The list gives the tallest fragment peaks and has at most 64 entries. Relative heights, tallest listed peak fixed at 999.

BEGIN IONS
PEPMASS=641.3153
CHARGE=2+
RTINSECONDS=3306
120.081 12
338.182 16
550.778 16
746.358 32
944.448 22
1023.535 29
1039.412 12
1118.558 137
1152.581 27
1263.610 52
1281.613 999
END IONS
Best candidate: EEFLPRGDRY
Confidence: 90%
Modified residues: none
Error: +0.9 ppm
Cleavages seen: 4 of 9
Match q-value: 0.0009
Annotation:
120.081 → Imm-F
338.182 → y2+
550.778 → b9++
746.358 → y6-NH3+
944.448 → b8+
1023.535 → y8+
1152.581 → y9+

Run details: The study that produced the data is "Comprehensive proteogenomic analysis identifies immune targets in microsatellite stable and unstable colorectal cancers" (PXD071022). The sample under study is from Homo sapiens. Experimental condition: material: primary tumor tissue (sigmoid colon); clinical group: colon adenocarcinoma; extract: HLA class I peptides (W6/32 immunoprecipitation). Which protease was used? None; the peptides were measured undigested. Note that the instrument was Orbitrap Ascend.